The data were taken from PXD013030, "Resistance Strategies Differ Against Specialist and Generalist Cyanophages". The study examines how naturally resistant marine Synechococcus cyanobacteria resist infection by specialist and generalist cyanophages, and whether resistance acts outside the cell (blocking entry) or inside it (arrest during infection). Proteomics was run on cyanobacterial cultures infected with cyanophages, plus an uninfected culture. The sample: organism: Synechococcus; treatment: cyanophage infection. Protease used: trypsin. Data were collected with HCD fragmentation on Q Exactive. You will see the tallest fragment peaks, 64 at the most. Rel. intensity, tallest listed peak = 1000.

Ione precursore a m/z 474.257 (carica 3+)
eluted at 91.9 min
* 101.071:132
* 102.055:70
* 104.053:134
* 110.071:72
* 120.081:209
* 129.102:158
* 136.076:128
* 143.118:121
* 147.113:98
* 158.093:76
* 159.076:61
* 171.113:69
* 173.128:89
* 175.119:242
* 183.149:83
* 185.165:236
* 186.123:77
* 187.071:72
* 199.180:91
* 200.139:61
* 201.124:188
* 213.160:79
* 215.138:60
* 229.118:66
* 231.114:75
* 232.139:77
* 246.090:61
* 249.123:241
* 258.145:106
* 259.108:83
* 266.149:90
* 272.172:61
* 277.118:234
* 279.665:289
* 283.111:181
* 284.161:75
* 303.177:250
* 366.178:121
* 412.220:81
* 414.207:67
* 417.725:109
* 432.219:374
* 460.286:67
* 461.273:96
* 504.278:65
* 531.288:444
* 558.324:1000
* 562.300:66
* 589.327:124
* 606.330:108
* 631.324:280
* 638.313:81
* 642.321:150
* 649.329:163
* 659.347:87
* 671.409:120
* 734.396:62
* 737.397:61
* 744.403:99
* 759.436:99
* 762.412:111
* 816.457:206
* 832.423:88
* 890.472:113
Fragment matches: y(1) +R (175.119), y(2) +G (232.139), y(3) +A (303.177), y(4) +E (432.219), y(5) +V (531.288), y(5)++ (266.149), y(6) +Q (659.347), b(2) +LD (229.118), b(3) +H (366.178), b(5) +PV (562.300), b(6) +S (649.329), b(7) +L (762.412), b(8) +Q (890.472), y(1)-NH3 (158.093), y(4)-H2O (414.207), y(6)-NH3 (642.321), b(6)-H2O (631.324), b(7)-H2O (744.403), a(2) (201.124), int. PVS (284.161), immonium Q (101.071), immonium E (102.055), immonium H (110.071)
Best match: LDHPVSLQVEAGR
Probability correct: 99%
Modified residues: none; Monoisotopic mass: 1419.7470 Da; Share of listed intensity explained: 38%; Bonds covered: 10 of 12; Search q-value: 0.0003; Neutral mass: 1419.749 Da
Probable second peptide in the scan: MGGLETAIR/2 at m/z 474.25, with b(3) (246.090), y(4) (460.286), y(5) (589.327), y(7) (759.436), y(8) (816.457)